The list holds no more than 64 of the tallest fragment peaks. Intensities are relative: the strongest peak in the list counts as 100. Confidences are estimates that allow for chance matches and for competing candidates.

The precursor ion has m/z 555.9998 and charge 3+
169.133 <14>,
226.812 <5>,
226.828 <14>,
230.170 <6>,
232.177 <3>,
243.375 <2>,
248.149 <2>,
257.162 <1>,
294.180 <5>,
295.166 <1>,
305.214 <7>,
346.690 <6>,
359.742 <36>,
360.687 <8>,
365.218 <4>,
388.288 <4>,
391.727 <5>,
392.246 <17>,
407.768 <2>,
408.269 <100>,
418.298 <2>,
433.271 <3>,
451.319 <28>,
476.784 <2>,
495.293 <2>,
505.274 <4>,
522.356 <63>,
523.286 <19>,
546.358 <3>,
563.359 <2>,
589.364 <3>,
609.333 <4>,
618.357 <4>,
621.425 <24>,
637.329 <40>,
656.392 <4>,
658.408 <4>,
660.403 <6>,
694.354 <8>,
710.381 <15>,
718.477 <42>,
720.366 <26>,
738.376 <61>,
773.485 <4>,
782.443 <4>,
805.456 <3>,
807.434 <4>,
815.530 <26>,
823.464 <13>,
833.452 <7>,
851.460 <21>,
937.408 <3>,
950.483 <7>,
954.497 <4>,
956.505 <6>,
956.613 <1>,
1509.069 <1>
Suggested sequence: [TMTpro]-SMNTLPPVAK[TMTpro] (confidence 99%)
Modified residues: a TMTpro tag on the N-terminus and a TMTpro tag on K10
Error: -0.3 ppm
Explained intensity: 79%
Source protein: Uncharacterized protein (Bd1320, Q6MND8)
Taxon: Bdellovibrio bacteriovorus
Measured neutral mass: 1664.978 Da
Residues the ladder does not order: none
Peak labels:
169.133 <14> n/a,
226.812 <5> n/a,
226.828 <14> n/a,
230.170 <6> n/a,
232.177 <3> n/a,
243.375 <2> n/a,
248.149 <2> n/a,
257.162 <1> n/a,
294.180 <5> internal-PPV,
295.166 <1> n/a,
305.214 <7> whole tag,
346.690 <6> n/a,
359.742 <36> y4^2,
360.687 <8> n/a,
365.218 <4> internal-PPVA,
388.288 <4> n/a,
391.727 <5> n/a,
392.246 <17> b1,
407.768 <2> n/a,
408.269 <100> y5^2,
418.298 <2> n/a,
433.271 <3> n/a,
451.319 <28> y1,
476.784 <2> n/a,
495.293 <2> a2,
505.274 <4> b2-H2O,
522.356 <63> y2,
523.286 <19> b2,
546.358 <3> n/a,
563.359 <2> n/a,
589.364 <3> n/a,
609.333 <4> a3,
618.357 <4> n/a,
621.425 <24> y3,
637.329 <40> b3,
656.392 <4> n/a,
658.408 <4> n/a,
660.403 <6> n/a,
694.354 <8> n/a,
710.381 <15> a4,
718.477 <42> y4,
720.366 <26> b4-H2O,
738.376 <61> b4,
773.485 <4> n/a,
782.443 <4> n/a,
805.456 <3> n/a,
807.434 <4> n/a,
815.530 <26> y5,
823.464 <13> a5,
833.452 <7> b5-H2O,
851.460 <21> b5,
937.408 <3> n/a,
950.483 <7> n/a,
954.497 <4> n/a,
956.505 <6> n/a,
956.613 <1> n/a,
1509.069 <1> n/a

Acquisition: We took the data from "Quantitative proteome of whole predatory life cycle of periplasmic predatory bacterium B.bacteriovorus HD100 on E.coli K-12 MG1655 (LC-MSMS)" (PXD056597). The sample comes from Bdellovibrio bacteriovorus HD100. Peptides were generated by digestion with trypsin. Source instrument: Orbitrap Fusion Lumos.